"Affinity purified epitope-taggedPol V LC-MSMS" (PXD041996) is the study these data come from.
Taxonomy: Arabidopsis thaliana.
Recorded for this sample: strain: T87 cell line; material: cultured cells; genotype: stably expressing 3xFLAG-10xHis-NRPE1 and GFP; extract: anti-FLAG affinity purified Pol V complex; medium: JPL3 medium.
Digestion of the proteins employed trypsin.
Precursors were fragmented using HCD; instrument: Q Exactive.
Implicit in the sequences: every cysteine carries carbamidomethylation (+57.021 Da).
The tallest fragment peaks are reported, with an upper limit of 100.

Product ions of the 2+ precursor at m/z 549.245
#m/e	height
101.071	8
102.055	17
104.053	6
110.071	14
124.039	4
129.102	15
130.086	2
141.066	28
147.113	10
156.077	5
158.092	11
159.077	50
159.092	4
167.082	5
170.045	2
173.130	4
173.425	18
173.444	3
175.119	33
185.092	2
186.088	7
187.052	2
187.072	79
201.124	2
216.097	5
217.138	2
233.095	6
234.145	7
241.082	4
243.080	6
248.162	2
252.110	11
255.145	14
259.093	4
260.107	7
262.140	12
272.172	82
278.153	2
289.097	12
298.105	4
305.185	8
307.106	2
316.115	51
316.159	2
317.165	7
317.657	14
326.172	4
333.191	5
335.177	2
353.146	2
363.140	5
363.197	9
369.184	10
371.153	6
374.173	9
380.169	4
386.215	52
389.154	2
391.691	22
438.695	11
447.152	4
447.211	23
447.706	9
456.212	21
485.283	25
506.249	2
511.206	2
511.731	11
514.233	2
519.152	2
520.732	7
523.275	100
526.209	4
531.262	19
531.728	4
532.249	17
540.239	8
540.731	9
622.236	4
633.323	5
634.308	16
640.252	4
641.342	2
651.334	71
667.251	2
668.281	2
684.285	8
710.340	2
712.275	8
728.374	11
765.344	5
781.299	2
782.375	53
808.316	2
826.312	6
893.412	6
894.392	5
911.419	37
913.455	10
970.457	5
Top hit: GEEMQHNPR (99%)
PTMs: none | Chemical formula: C43H68N16O16S | Monoisotopic mass: 1096.4720 Da | Explained intensity: 71% | Measured neutral mass: 1096.475 Da | Peptide ends: one end was not made by the enzyme
Fragment matches:
175.119 y1
272.172 y2
386.215 y3
523.275 y4
262.140 y4^2+
651.334 y5
326.172 y5^2+
782.375 y6
391.691 y6^2+
911.419 y7
456.212 y7^2+
520.732 y8^2+
187.072 b2
316.115 b3
447.152 b4
712.275 b6
826.312 b7
158.092 y1-NH3
255.145 y2-NH3
506.249 y4-NH3
634.308 y5-NH3
317.657 y5-NH3^2+
765.344 y6-NH3
893.412 y7-H2O
894.392 y7-NH3
447.211 y7-H2O^2+
511.731 y8-H2O^2+
298.105 b3-H2O
159.077 a2
540.239 precursor-H2O^2+
540.731 precursor-NH3^2+
241.082 EE-H2O internal
252.110 HN internal
259.093 EE internal
260.107 MQ internal
380.169 QHN internal
511.206 MQHN internal
526.209 EMQH internal
101.071 imm(Q)
102.055 imm(E)
104.053 imm(M)
110.071 imm(H)